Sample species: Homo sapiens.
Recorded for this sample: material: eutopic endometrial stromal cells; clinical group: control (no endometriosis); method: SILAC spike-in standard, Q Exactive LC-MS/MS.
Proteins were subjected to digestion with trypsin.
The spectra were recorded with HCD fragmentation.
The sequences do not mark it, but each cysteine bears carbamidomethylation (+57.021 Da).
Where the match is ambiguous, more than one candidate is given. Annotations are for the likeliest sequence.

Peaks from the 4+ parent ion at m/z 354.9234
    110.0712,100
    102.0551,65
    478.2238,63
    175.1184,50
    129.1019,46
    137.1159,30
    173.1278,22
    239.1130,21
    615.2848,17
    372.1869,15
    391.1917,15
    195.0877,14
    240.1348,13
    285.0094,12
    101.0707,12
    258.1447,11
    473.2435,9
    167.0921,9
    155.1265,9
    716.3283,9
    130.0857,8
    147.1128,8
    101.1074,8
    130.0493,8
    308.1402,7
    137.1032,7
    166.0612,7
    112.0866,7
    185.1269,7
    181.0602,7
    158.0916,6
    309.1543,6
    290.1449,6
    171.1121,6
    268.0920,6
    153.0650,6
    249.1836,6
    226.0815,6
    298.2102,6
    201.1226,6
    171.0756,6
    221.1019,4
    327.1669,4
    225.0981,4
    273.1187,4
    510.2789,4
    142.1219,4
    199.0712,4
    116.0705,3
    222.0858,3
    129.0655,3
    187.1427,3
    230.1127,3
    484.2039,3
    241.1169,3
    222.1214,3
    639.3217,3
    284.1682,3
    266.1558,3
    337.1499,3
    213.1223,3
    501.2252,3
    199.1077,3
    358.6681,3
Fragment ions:
- 101.1074: a1
- 102.0551: Imm-E
- 110.0712: Imm-H
- 112.0866: Imm-R-NH3
- 158.0916: y1-NH3
- 173.1278: int(SL-CO)
- 175.1184: y1
- 201.1226: int(SL)
- 221.1019: int(TH-H2O)
- 225.0981: int(HS)
- 239.1130: int(TH)
- 240.1348: b2-H2O
- 241.1169: b2-NH3
- 258.1447: b2
- 273.1187: y2-NH3
- 290.1449: y2
- 358.6681: y6++
- 372.1869: b3
- 391.1917: y3
- 478.2238: y4
- 484.2039: b4-NH3
- 501.2252: b4
- 615.2848: y5
- 716.3283: y6
What it could be:
1. KENESLTHSTDR | 0.99
Calculated mass: 1415.6641 Da
Explained intensity: 60%
Bonds covered: 9 of 11
Source protein: Palladin (PALLD, Q8WX93)
Residues whose order the peaks leave open: K1-E2, S5-L6